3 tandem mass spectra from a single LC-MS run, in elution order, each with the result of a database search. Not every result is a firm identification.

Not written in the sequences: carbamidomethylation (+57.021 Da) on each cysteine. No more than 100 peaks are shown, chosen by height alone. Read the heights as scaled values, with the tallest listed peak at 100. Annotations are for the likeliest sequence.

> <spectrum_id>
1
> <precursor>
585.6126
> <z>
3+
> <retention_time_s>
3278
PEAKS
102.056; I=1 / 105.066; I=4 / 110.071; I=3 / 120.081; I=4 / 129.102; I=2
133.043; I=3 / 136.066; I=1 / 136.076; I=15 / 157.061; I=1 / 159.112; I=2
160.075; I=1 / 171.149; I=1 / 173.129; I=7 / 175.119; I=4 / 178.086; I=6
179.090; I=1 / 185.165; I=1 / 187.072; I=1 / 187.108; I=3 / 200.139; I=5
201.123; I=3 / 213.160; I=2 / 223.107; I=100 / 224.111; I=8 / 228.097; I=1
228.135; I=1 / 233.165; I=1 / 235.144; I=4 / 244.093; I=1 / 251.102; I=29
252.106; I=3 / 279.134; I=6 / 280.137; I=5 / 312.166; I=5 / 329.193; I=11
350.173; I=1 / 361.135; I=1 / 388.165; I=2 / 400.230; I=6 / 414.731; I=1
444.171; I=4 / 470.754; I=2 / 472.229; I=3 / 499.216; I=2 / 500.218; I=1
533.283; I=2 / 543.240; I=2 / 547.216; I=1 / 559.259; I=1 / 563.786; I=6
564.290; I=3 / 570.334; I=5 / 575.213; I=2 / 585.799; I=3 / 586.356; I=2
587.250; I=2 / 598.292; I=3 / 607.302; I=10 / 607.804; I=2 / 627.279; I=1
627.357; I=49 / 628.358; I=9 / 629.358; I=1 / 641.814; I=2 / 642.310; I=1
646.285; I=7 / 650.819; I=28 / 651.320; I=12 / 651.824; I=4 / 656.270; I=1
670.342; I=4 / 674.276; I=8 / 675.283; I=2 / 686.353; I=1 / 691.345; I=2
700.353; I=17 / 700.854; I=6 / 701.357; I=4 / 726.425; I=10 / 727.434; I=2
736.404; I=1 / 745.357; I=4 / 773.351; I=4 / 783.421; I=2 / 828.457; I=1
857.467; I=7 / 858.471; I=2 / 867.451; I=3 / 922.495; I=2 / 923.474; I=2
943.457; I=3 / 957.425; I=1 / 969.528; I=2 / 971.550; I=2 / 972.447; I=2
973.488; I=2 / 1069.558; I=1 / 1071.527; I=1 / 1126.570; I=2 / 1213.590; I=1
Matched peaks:
| m/z | ion |
|---|---|
| 175.119 | y1 |
| 329.193 | y3 |
| 533.283 | y5 |
| 922.495 | y8 |
| 388.165 | b9^2+ |
| 312.166 | y3-NH3 |
| 120.081 | immonium F |
Sequences that fit: {"GGMGGSDRGGFNKFGGPR picked at isotope +1": "possible, 60%"}
Measured neutral mass: 1753.816 Da (M+1 peak)

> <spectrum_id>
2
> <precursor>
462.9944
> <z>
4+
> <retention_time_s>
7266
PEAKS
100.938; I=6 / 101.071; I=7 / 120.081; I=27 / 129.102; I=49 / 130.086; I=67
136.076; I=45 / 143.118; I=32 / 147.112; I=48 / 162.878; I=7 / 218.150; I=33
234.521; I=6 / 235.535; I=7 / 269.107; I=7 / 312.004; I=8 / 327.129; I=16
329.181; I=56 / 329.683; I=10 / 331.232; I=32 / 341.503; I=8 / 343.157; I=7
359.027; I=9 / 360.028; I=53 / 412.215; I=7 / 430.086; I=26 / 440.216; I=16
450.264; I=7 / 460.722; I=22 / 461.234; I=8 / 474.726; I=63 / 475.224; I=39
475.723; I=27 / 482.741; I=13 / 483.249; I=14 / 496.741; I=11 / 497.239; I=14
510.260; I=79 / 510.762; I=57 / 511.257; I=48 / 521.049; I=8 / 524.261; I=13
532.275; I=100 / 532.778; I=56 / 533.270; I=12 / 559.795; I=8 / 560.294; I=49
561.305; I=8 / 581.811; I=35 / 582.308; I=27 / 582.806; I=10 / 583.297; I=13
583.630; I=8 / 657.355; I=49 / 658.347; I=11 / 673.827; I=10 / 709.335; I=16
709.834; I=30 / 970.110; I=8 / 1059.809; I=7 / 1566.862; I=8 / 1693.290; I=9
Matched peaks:
| m/z | ion |
|---|---|
| 147.112 | y1 |
| 218.150 | y2 |
| 657.355 | b6 |
| 329.181 | b6^2+ |
| 129.102 | y1-H2O |
| 130.086 | y1-NH3 |
| 329.683 | b6^2+ iso1 |
Sequences that fit: {"KEVGKDVWM[+15.9949]PVTSASAK": "unlikely, 25%", "KADPMFTGKAEP[+15.9949]EILGK picked at isotope +1": "unlikely, 15%", "KADPM[+15.9949]FTGKAEPEILGK picked at isotope +1": "unlikely, 10%"}
Measured neutral mass: 1847.948 Da

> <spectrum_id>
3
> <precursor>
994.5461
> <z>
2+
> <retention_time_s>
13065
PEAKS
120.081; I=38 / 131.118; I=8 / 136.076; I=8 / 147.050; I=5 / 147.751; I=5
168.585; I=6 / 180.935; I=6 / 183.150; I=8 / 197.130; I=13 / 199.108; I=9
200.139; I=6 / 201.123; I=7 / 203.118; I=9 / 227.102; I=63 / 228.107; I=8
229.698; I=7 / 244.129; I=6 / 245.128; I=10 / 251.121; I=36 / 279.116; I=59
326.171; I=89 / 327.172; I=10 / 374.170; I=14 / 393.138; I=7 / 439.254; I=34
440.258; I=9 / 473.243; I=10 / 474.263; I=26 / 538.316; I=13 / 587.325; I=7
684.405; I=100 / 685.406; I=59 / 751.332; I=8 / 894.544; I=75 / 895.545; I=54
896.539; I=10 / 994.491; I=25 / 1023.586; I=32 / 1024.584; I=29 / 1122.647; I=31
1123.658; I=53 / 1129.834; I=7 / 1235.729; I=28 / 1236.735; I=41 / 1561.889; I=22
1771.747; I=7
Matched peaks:
| m/z | ion |
|---|---|
| 474.263 | y5 |
| 684.405 | y7 |
| 894.544 | y9 |
| 1023.586 | y10 |
| 1122.647 | y11 |
| 1235.729 | y12 |
| 279.116 | b2 |
| 200.139 | y2-H2O |
| 201.123 | y2-NH3 |
| 439.254 | y9-NH3^2+ |
| 251.121 | a2 |
| 199.108 | int(PE-CO) |
| 227.102 | int(PE) |
| 245.128 | int(FP) |
| 326.171 | int(PEV) |
| 374.170 | int(FPE) |
| 473.243 | int(FPEV) |
| 120.081 | immonium F |
| 228.107 | int(PE) iso1 |
| 327.172 | int(PEV) iso1 |
| 685.406 | y7 iso1 |
| 895.545 | y9 iso1 |
| 1024.584 | y10 iso1 |
| 1123.658 | y11 iso1 |
| 1236.735 | y12 iso1 |
Sequences that fit: {"FMFPEVIVEPIPIGQAAK picked at isotope +2": "probable, 90%"}
Source protein: Nucleoside diphosphate kinase homolog 5 (NME5, P56597); Measured neutral mass: 1987.078 Da (M+2 peak); Order taken from the database: F1-M2, F3-V6, P10-I11, P12-I13, G14-K18

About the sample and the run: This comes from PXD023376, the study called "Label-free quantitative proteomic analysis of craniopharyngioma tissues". Sample species: Homo sapiens. Enzyme: trypsin. Data were collected with HCD fragmentation on Q Exactive Plus.